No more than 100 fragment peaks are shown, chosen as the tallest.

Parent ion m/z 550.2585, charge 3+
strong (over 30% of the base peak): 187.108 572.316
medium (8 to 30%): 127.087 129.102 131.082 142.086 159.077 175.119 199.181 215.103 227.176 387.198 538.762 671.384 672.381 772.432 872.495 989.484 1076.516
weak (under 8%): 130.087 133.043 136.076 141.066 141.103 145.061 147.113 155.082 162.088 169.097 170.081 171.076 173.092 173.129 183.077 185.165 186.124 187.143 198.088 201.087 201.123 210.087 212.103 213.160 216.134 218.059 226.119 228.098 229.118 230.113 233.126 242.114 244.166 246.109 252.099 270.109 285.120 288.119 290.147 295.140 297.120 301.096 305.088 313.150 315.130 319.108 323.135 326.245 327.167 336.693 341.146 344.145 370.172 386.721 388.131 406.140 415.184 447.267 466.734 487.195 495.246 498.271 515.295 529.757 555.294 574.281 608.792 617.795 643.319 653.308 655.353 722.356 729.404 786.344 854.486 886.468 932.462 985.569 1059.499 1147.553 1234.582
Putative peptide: DVEASASGC[+57.0215]TVGKPDR
Confidence: 0.99
Monoisotopic mass: 1647.7522 Da; Precursor mass error: +0.9 ppm; Protein match: Transketolase (tkt, Q73N48); Position in protein: 546-561; Observed mass: 1647.754 Da; Order not shown by the fragments: D1-V2
Marked peaks: internal AS-28 (131.082), Imm-C(cam) (133.043), internal AS-18 (141.066), internal SG (145.061), internal AS (159.077), internal EA-28 (173.092), internal TV-28 (173.129), y1 (175.119), internal EA-18 (183.077), internal GK (186.124), a2 (187.108), internal EA (201.087), internal TV (201.123), internal ASA-18 (212.103), b2 (215.103), internal GC[+57.0215] (218.059), internal SAS-18 (228.098), internal VE (229.118), internal ASA (230.113), internal SAS (246.109), internal EAS-18 (270.109), internal EAS (288.119), y2 (290.147), internal GC[+57.0215]T-18 (301.096), internal GC[+57.0215]T (319.108), b3 (344.145), y3-17 (370.172), y7^2 (386.721), y3 (387.198), internal SGC[+57.0215]T (406.140), b4 (415.184), y8^2 (466.734), y9^2 (495.246), y4-17 (498.271), y4 (515.295), y10-18^2 (529.757), y10^2 (538.762), y5-17 (555.294), y5 (572.316), y11^2 (574.281), y12-18^2 (608.792), y12^2 (617.795), y6 (671.384), y7 (772.432), y8 (932.462), y9 (989.484), y10-17 (1059.499), y10 (1076.516), y11 (1147.553), y12 (1234.582)

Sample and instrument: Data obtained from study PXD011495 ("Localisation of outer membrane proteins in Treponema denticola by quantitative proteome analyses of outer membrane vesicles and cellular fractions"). The sample originates from Treponema denticola ATCC 35405. Label-free proteomics of Treponema denticola outer membrane vesicles and cellular fractions to localise outer membrane proteins and lipoproteins. Whole cell samples are compared with other fractions across replicates. Conditions of this sample: strain: ATCC 35405. Proteolysis: trypsin. Fragmentation by HCD; spectra measured on Q Exactive.